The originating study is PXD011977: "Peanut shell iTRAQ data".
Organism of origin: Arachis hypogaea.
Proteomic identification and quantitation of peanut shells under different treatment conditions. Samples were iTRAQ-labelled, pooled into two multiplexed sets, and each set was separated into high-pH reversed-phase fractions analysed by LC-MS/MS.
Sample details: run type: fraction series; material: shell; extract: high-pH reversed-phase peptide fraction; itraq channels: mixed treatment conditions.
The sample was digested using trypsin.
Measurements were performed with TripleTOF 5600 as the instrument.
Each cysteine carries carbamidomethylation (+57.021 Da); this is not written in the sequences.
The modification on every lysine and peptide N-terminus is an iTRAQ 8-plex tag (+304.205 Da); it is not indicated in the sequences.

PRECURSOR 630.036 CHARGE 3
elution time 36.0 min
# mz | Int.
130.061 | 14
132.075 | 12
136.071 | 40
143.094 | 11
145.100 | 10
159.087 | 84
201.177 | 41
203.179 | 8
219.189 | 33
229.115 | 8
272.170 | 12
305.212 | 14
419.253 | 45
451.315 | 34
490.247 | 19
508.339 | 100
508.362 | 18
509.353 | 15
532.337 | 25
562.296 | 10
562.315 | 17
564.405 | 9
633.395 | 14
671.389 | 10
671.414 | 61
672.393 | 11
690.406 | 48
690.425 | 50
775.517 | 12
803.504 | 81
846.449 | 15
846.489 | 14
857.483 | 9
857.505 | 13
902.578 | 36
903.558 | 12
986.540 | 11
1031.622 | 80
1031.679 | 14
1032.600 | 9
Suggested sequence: NITGLVEWYGK (confidence 99%)
Chemical formula: C74[13C]14H138N20[15N]2O23; Share of listed intensity explained: 53%; Bonds covered: 10 of 10; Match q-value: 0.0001; Neutral mass: 1887.086 Da
Identified fragments: {"y1 +K": 451.315, "y2 +G": 508.339, "y3 +Y": 671.414, "y4 +W": 857.483, "y5 +E": 986.540, "b1 +N": 419.253, "b2 +I": 532.337, "b3 +T": 633.395, "b4 +G": 690.406, "b5 +L": 803.504, "b6 +V": 902.578, "b7 +E": 1031.622, "b4-H2O": 672.393, "cleaved tag": 305.212}